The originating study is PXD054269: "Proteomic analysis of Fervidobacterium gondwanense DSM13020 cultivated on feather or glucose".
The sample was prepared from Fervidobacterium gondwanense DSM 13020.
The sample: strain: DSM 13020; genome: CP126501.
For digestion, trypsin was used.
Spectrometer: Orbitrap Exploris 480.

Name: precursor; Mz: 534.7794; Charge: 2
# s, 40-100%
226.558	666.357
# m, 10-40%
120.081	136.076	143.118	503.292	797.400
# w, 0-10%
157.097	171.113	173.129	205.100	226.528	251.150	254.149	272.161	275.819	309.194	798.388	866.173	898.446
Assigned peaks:
y5 503.292
y6 +Y 666.357
y7 +M 797.400
y8 +T 898.446
b2 +GL 171.113
b3 +T 272.161
b3-18 254.149
a2 143.118
Imm-Y 136.076
Candidate peptides:
  GLTMYGITGR (90%)
Elemental formula: C46H77N13O14S
Theoretical neutral mass: 1067.5434 Da
Share of listed intensity explained: 44%
Bonds covered: 4 of 9
Organism: Fervidobacterium gondwanense
Observed mass: 1067.544 Da
Order not shown by the fragments: G1-L2, G6-R10